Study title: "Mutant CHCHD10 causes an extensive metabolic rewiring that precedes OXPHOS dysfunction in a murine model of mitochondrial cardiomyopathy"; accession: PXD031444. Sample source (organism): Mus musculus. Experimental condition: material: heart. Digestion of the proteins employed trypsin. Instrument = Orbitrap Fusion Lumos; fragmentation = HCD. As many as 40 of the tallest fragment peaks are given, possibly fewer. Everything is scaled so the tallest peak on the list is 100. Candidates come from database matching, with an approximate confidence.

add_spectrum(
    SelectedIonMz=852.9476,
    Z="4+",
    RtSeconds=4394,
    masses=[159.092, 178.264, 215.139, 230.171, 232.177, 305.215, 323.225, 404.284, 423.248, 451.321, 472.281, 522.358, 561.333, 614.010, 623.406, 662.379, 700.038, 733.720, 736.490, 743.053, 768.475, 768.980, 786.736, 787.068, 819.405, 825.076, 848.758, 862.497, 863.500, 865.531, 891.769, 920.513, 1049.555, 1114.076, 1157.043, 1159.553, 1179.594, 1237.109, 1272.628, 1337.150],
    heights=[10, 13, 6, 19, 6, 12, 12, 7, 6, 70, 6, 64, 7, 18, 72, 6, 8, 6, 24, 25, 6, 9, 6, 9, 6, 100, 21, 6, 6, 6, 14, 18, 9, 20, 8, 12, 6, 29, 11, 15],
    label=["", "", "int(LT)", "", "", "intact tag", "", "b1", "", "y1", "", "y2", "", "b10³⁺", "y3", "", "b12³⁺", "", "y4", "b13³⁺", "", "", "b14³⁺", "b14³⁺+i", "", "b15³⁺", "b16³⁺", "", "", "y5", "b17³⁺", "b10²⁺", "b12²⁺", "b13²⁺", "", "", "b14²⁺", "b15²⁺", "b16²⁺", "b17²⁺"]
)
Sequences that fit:
1. (tmtpro)-VK(tmtpro)EMTERLEDEEEMN(deam)AELTAK(tmtpro), secure
Modified residues: a TMTpro tag on the N-terminus, a TMTpro tag on K2, deamidation on N15 and a TMTpro tag on K21 | Molecular formula: C126[13C]21H245N29[15N]6O51S2 | Calculated mass: 3407.7622 Da | Intensity explained: 80% | Bonds covered: 11 of 20 | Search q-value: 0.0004 | Measured neutral mass: 3407.761 Da